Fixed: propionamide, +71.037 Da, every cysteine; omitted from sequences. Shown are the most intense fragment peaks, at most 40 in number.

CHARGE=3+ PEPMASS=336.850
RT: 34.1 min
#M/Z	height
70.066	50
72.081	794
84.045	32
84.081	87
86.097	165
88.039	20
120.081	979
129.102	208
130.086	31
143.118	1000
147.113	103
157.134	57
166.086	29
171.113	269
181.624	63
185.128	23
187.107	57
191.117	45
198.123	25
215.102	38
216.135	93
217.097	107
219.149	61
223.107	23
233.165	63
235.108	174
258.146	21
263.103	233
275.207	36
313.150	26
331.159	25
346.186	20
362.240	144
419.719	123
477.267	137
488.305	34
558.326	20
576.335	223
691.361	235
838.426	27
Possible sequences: {"AVFDVDSKK": 0.99}
Molecular formula: C45H73N11O15
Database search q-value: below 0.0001
Source protein: Succinyl-CoA:3-ketoacid-coenzyme A transferase (OXCT1, A0A3Q1LIX4)
Position in protein: 474-482
Protein's organism: Bos taurus
Order taken from the database: A1-V2
Labelled peaks:
y1 +K: 147.113
y2 +K: 275.207
y3 +S: 362.240
y3(2+): 181.624
y4 +D: 477.267
y5 +V: 576.335
y6 +D: 691.361
y6(2+): 346.186
y7 +F: 838.426
y7(2+): 419.719
b2 +AV: 171.113
y1-H2O: 129.102
y1-NH3: 130.086
y5-H2O: 558.326
a2: 143.118
DV-CO internal: 187.107
SK-H2O internal: 198.123
DV internal: 215.102
SK internal: 216.135
FD-CO internal: 235.108
FD internal: 263.103
DSK-H2O internal: 313.150
DSK internal: 331.159
immonium V: 72.081
immonium K-NH3: 84.081
immonium D: 88.039
immonium F: 120.081

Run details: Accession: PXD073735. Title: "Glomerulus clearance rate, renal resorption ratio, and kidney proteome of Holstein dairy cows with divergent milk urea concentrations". The sample under study is from Bos taurus. Conditions of this sample: strain: German Holstein; material: kidney cortex and medulla; medium: total mixed ration, 15% crude protein. The digest was prepared with trypsin. The mass spectrometer used for acquisition was Q Exactive HF.